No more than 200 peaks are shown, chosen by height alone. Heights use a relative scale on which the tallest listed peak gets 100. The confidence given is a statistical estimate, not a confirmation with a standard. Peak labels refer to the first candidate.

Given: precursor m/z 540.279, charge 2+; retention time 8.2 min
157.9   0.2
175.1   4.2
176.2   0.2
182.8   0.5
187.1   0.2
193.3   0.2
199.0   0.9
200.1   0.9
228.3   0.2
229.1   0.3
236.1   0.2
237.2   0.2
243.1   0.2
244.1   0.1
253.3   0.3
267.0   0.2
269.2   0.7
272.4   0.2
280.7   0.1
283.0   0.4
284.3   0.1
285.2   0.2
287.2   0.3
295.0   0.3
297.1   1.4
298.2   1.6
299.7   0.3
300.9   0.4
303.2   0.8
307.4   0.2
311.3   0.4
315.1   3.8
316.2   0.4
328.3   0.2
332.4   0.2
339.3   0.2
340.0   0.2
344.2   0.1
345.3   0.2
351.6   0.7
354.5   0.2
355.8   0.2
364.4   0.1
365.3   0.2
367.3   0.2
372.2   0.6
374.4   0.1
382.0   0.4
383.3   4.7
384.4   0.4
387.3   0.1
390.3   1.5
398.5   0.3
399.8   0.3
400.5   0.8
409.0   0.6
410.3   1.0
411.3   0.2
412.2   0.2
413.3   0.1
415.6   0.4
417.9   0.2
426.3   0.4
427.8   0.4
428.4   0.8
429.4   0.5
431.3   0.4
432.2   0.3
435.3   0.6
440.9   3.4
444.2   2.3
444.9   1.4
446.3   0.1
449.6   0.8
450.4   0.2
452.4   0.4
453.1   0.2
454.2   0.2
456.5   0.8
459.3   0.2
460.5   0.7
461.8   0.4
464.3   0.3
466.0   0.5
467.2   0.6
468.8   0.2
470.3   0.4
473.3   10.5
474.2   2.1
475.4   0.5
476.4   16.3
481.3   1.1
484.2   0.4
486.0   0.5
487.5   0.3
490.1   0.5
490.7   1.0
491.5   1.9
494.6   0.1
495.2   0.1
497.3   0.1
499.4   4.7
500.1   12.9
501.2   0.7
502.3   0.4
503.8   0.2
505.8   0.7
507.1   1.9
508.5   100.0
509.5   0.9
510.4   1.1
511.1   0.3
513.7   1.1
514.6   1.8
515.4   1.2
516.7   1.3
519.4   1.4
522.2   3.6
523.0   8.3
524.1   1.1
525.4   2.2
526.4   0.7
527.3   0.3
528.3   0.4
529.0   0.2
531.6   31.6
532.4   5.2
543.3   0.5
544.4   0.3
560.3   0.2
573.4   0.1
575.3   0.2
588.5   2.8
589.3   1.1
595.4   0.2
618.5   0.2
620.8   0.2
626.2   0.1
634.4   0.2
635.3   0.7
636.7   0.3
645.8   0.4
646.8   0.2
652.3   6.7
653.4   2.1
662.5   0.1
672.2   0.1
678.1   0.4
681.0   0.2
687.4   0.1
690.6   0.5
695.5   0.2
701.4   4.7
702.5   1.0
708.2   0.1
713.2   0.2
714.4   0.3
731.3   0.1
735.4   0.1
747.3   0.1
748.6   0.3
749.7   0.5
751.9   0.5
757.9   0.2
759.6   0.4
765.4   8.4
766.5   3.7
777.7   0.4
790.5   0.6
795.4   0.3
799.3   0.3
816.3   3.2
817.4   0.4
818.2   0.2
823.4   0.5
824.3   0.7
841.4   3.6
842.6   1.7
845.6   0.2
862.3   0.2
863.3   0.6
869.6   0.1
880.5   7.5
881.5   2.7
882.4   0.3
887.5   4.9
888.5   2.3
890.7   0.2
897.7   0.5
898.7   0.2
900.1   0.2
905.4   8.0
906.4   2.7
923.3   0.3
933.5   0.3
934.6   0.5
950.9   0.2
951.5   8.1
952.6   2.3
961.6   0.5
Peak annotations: 175.1 y1 | 315.1 b3 | 383.3 y6++ | 440.9 y7++ | 476.4 y8++ | 525.4 b5-H2O | 526.4 b5-H2O M+1 | 531.6 parent-H2O++ | 652.3 y5 | 653.4 y5 M+1 | 765.4 y6 | 766.5 y6 M+1 | 880.5 y7 | 881.5 y7 M+1 | 887.5 b8-H2O | 905.4 b8 | 906.4 b8 M+1 | 951.5 y8 | 952.6 y8 M+1
Suggested sequence: KADIDM[Oxidation]SKR, 99%
Monoisotopic mass: 1078.5441 Da
Share of listed intensity explained: 34%
Stretches of unproven order: D5-K8

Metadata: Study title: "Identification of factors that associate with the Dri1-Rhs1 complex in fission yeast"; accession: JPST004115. The material is from Schizosaccharomyces pombe. The sample: treatment: mock pull-down. Proteins were proteolysed with trypsin. Mass spectrometer: LTQ Orbitrap. Fragment masses are of low resolution, good to about 0.5 m/z.